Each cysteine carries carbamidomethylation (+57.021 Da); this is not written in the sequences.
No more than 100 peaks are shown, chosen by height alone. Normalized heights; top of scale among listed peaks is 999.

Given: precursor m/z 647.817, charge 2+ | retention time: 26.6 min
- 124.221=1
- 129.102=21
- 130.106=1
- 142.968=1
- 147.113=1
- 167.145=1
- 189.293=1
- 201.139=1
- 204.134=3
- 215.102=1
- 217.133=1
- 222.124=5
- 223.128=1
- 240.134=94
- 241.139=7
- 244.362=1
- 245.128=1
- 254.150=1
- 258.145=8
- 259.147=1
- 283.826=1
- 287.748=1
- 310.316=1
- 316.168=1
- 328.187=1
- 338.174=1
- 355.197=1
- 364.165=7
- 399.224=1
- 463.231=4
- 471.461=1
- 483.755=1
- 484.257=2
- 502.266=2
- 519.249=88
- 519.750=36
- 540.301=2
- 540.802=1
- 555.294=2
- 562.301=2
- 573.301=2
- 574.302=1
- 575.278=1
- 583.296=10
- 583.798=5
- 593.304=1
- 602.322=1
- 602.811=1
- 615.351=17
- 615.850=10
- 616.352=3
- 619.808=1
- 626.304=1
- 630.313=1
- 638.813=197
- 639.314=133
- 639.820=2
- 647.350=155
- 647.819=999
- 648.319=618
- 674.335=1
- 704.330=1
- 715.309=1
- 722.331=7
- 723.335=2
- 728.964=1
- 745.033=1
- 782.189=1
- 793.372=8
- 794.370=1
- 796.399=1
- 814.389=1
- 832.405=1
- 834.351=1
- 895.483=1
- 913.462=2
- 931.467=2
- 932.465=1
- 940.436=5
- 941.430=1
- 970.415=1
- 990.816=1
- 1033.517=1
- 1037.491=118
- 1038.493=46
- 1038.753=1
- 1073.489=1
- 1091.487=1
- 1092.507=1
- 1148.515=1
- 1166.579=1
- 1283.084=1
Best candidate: EKPFACVVCGK (0.99)
Modifications: only the fixed ones
Chemical formula: C56H91N15O16S2
Theoretical neutral mass: 1293.6210 Da
Observed mass: 1293.619 Da
Peak identities: 129.102 -> y1-H2O, 130.106 -> y1-H2O iso1, 147.113 -> y1, 204.134 -> y2, 217.133 -> int(PF-CO), 240.134 -> b2-H2O, 241.139 -> b2-H2O iso1, 245.128 -> int(PF), 258.145 -> b2, 259.147 -> b2 iso1, 316.168 -> int(PFA), 338.174 -> b3-NH3, 355.197 -> b3, 364.165 -> y3, 463.231 -> y4, 484.257 -> b4-H2O, 502.266 -> b4, 519.249 -> y9^2, 519.750 -> y9^2 iso1, 555.294 -> b5-H2O, 562.301 -> y5, 573.301 -> b5, 574.302 -> b5 iso1, 583.296 -> y10^2, 583.798 -> y10^2 iso1, 638.813 -> precursor-H2O^2, 639.314 -> precursor-H2O^2 iso1, 639.820 -> precursor-H2O^2 iso2, 647.819 -> precursor^2, 648.319 -> precursor^2 iso1, 674.335 -> int(PFACVV), 722.331 -> y6, 723.335 -> y6 iso1, 793.372 -> y7, 794.370 -> y7 iso1, 814.389 -> b7-H2O, 832.405 -> b7, 913.462 -> b8-H2O, 931.467 -> b8, 932.465 -> b8 iso1, 940.436 -> y8, 1037.491 -> y9, 1038.493 -> y9 iso1, 1073.489 -> b9-H2O, 1148.515 -> b10

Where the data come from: Recorded for this sample: run type: standard. Fragmentation type: HCD. These are synthetic peptides, not a digest.